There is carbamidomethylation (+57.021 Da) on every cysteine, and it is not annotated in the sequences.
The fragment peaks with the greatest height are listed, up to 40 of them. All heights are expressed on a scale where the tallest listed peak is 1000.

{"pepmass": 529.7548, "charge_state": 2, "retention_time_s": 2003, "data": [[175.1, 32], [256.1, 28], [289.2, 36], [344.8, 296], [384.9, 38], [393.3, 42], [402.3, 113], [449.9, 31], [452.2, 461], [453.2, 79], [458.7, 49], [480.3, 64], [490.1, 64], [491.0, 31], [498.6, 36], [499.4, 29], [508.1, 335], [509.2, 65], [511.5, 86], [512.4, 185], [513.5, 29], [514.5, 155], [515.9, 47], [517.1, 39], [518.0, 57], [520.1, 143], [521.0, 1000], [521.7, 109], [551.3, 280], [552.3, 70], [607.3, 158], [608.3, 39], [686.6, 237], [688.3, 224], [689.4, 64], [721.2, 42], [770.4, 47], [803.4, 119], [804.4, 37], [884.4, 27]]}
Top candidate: [+27.9949]-NLDHVYNR
Certainty: 90%
Alternatives: n/a
Modifications: formylation on the N-terminus
Formula: C45H67N15O15
Calculated monoisotopic mass: 1057.4941 Da
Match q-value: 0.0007
Species: Homo sapiens
Order not fixed by the main ion series: none
Assignments: {"y1": 175.1, "y2": 289.2, "y3": 452.2, "y4": 551.3, "y5": 688.3, "y5^2": 344.8, "y6": 803.4, "y6^2": 402.3, "y7^2": 458.7, "b2": 256.1, "b4": 508.1, "b5": 607.3, "b6": 770.4, "b7": 884.4, "b4-18": 490.1, "parent-18^2": 521.0, "y3 iso1": 453.2, "b4 iso1": 509.2, "y4 iso1": 552.3, "b5 iso1": 608.3, "y5 iso1": 689.4, "y6 iso1": 804.4}

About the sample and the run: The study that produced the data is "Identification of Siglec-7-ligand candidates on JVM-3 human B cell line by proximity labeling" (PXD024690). The sample analysed here came from Homo sapiens. Sample details: strain: JVM-3; material: cells; treatment: Siglec-7-Fc bait; extract: streptavidin pull-down of proximity-biotinylated proteins. Digestion protease: trypsin. Instrument used: LTQ Orbitrap Elite. Fragmentation used: CID. Low-resolution MS/MS; allow 0.5 m/z on fragment masses.